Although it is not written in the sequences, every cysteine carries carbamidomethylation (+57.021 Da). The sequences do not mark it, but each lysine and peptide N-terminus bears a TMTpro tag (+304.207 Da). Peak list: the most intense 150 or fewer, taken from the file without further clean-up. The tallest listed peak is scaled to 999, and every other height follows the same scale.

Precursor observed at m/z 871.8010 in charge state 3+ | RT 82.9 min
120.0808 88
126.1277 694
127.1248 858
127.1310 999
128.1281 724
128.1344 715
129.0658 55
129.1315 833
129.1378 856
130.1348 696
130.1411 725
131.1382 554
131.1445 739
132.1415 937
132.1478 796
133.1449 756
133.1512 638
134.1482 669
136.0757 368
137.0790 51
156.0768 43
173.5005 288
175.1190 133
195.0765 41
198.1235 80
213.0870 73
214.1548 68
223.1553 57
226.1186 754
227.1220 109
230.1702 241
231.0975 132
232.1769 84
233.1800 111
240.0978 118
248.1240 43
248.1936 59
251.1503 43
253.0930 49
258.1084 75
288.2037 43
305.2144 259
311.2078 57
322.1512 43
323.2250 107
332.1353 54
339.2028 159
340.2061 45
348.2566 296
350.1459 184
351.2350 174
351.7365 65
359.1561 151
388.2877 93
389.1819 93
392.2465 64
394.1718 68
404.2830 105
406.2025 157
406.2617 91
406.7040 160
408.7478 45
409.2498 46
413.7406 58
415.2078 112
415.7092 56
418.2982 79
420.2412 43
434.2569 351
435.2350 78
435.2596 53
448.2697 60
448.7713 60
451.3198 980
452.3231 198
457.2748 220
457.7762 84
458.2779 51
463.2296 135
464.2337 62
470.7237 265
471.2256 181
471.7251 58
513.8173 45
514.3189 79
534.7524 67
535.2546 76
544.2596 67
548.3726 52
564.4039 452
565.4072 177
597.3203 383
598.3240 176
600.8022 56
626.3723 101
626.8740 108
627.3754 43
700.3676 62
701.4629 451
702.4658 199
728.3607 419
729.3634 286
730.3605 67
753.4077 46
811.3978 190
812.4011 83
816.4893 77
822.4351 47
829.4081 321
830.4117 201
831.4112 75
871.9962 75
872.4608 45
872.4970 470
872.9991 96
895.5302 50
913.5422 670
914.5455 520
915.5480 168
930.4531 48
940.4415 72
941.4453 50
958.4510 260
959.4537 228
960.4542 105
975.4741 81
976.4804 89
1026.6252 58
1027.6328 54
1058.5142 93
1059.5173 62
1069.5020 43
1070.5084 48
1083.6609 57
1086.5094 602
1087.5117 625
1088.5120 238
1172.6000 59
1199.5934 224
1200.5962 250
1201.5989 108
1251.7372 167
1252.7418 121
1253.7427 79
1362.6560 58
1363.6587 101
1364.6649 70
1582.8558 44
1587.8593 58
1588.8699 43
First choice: EYMTEQIYPQIPDHLK
Estimated probability: 99%
Mods: only the fixed ones
Bonds covered: 14 of 15
Assignments:
mz,ion
126.13,reporter
127.12,reporter
127.13,reporter
128.13,reporter
128.13,reporter
129.13,reporter
129.14,reporter
130.13,reporter
130.14,reporter
131.14,reporter
131.14,reporter
132.14,reporter
132.15,reporter
133.14,reporter
133.15,reporter
134.15,reporter
136.08,immonium Y
137.08,immonium Y 13C
198.12,int PQ-CO
213.09,int PD
223.16,int HL-CO
226.12,int PQ
227.12,int PQ 13C
231.10,int TE
240.10,int EQ-H2O
251.15,int HL
253.09,int DH
258.11,int EQ
305.21,cleaved tag
339.20,int PQI
340.21,int PQI 13C
350.15,int PDH
351.24,y3^2
351.74,y3^2 13C
359.16,int TEQ
389.18,int YPQ
406.26,a1
408.75,y4^2
409.25,y4^2 13C
434.26,b1
435.26,b1 13C
448.27,y5-H2O^2
448.77,y5-H2O^2 13C
451.32,y1
452.32,y1 13C
457.27,y5^2
457.78,y5^2 13C
458.28,y5^2 13C2
463.23,int IPDH
464.23,int IPDH 13C
513.82,y6^2
564.40,y2
565.41,y2 13C
597.32,b2
598.32,b2 13C
626.37,y8^2
626.87,y8^2 13C
627.38,y8^2 13C2
700.37,a3
701.46,y3
702.47,y3 13C
728.36,b3
729.36,b3 13C
730.36,b3 13C2
811.40,b4-H2O
812.40,b4-H2O 13C
816.49,y4
829.41,b4
830.41,b4 13C
831.41,b4 13C2
895.53,y5-H2O
913.54,y5
914.55,y5 13C
915.55,y5 13C2
930.45,a5
940.44,b5-H2O
941.45,b5-H2O 13C
958.45,b5
959.45,b5 13C
960.45,b5 13C2
1026.63,y6
1027.63,y6 13C
1058.51,a6
1059.52,a6 13C
1086.51,b6
1087.51,b6 13C
1088.51,b6 13C2
1199.59,b7
1200.60,b7 13C
1201.60,b7 13C2
1251.74,y8
1252.74,y8 13C
1253.74,y8 13C2
1362.66,b8

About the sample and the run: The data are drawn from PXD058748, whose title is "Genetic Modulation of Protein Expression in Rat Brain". Sample species: Rattus norvegicus. Conditions of this sample: material: whole brain. Proteins were subjected to digestion with trypsin. MS instrument: Orbitrap Fusion | fragmentation: HCD.